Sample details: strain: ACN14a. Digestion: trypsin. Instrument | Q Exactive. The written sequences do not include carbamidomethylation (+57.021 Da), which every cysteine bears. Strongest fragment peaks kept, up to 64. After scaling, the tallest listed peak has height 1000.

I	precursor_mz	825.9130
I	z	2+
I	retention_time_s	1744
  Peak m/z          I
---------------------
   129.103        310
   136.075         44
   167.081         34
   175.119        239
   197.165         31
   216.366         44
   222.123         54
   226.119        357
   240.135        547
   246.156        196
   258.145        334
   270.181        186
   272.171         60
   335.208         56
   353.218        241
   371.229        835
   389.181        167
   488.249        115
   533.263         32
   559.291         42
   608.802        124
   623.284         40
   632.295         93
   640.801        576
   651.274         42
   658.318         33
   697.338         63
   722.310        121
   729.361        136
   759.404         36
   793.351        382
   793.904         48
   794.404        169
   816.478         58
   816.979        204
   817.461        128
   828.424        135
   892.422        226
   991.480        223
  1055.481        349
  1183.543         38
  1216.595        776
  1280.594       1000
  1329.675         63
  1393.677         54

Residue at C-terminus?
R, that is, arginine.

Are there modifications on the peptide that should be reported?
Yes, it bears oxidation on M10.

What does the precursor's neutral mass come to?
Mass (neutral) 1649.811 Da, computed as (m/z − 1.00728) × 2.

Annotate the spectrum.
136.075: imm(Y) | 175.119: y1 | 226.119: PQ internal | 240.135: b2-H2O | 246.156: y2 | 258.145: b2 | 353.218: b3-H2O | 371.229: b3 | 389.181: PQY internal | 488.249: PQYV internal | 559.291: PQYVA internal | 608.802: y11-CH4SO++ | 640.801: y11++ | 651.274: y5 | 658.318: y6-CH4SO | 697.338: y12++ | 722.310: y6 | 759.404: b6 | 793.351: y7 | 828.424: y8-CH4SO | 892.422: y8 | 991.480: y9-CH4SO | 1055.481: y9 | 1183.543: y10 | 1216.595: y11-CH4SO | 1280.594: y11 | 1329.675: y12-CH4SO | 1393.677: y12

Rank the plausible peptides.
EKLPQYVAAM[Oxidation]EEAR
Certainty: 99%

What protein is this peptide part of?
Dioxygenase hydroxylase component alpha subunit (FRAAL3402, Q0RKB2), residues 278 to 291.